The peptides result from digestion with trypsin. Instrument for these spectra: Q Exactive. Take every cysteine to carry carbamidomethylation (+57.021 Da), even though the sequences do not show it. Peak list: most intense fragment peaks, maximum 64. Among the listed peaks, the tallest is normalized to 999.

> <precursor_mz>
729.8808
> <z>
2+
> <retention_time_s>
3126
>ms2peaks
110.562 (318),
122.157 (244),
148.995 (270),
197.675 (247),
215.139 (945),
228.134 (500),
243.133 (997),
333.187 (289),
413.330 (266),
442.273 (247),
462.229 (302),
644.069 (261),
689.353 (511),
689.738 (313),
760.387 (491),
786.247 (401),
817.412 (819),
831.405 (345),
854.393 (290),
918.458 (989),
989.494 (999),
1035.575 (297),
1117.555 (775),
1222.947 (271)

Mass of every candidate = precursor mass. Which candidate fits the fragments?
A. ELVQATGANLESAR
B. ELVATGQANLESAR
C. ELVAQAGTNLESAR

Answer A: ELVQATGANLESAR. Matched fragment ions of the b and y series: 9 for A, 6 for B and 6 for C.

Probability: 0.99
Fragment assignments:
215.139 → a_2
228.134 → internal-VQ
243.133 → b_2
333.187 → y_3
462.229 → y_4
689.353 → y_6
760.387 → y_7
817.412 → y_8
918.458 → y_9
989.494 → y_10
1117.555 → y_11